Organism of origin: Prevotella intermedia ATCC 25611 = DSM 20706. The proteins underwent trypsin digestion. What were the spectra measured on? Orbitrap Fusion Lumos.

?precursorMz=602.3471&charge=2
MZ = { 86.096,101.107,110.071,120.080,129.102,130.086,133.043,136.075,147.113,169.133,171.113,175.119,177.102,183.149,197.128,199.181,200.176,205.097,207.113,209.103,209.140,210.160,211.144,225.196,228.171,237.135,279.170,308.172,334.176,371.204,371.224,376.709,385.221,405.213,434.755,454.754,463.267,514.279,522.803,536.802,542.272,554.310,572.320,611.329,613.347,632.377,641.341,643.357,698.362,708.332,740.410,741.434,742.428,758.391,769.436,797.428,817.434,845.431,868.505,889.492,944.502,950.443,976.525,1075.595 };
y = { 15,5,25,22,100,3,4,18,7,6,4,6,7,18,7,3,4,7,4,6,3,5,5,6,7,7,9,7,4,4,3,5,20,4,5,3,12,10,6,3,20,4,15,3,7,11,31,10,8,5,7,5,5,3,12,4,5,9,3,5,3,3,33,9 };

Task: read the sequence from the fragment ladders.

Precursor (2+) at m/z 602.3471: neutral mass 1202.680 Da.

y series, reading in from the C-terminus, initial value water plus a proton (19.018):
y2 279.170: +260.152 = a gap that may be F + L/I (this step gives no order)
y? 572.320: +293.150 = a gap that may be H + R (this step gives no order)
y? 643.357: +71.037 = A
y? 742.428: +99.071 = V
y? 889.492: +147.064 = F
y? 976.525: +87.033 = S
y? 1075.595: +99.070 = V
How far from the last y ion to MH+? 128.09 = K

Stepping through the b ions from the N-terminus, beginning from a proton (1.007):
b2 228.171: +227.164 = a gap that may be K + V (this step gives no order)
b? 632.377: +404.206 = an unresolved gap
b? 769.436: +137.059 = H
b? 868.505: +99.069 = V
From the last b ion up to MH+ less water: 317.17 = an unresolved gap

The complement of y 279.170 lies 57.02 from b 868.505: G

That gives KVSFVAHVG[260.152]; these steps do not settle the rest.

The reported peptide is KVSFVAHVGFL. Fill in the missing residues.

Gap 260.152 -> FL (260.152)
The whole peptide comes to 1202.681 Da, against 1202.680 measured.

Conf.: 0.99
Fragment annotation: L/I immonium = 86.096, a1 = 101.107, H immonium = 110.071, F immonium = 120.080, int VA = 171.113, int GF-CO = 177.102, a2 = 200.176, int GF = 205.097, int AH = 209.103, int HV-CO = 209.140, b2-H2O = 210.160, b2-NH3 = 211.144, b2 = 228.171, int HV = 237.135, y2 = 279.170, int VAH = 308.172, int VSF = 334.176, b7-NH3^2 = 376.709, b7^2 = 385.221, int SFVA = 405.213, b8^2 = 434.755, b9-NH3^2 = 454.754, b9^2 = 463.267, b10^2 = 536.802, y5 = 572.320, b6 = 632.377, y6 = 643.357, y7 = 742.428, b7 = 769.436, b8 = 868.505, y8 = 889.492, y9 = 976.525, y10 = 1075.595